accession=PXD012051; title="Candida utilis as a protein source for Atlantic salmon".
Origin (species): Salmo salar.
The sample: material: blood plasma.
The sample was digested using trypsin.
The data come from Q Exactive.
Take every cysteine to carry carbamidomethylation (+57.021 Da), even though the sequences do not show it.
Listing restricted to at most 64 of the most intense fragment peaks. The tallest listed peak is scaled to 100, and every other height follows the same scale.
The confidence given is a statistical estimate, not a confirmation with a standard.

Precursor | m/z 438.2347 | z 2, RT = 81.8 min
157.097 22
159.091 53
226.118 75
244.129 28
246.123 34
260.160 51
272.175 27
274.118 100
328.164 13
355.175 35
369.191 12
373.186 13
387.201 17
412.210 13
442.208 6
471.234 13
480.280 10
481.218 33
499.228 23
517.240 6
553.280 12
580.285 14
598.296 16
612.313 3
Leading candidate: VGSVSWIQ (80%)
Precursor neutral mass: 874.455 Da
Labelled peaks:
* 157.097 = b2
* 159.091 = imm(W)
* 226.118 = b3-H2O
* 244.129 = b3
* 260.160 = y2
* 355.175 = internal VSW-H2O
* 369.191 = internal SWI-H2O
* 373.186 = internal VSW
* 387.201 = internal SWI
* 598.296 = b6-H2O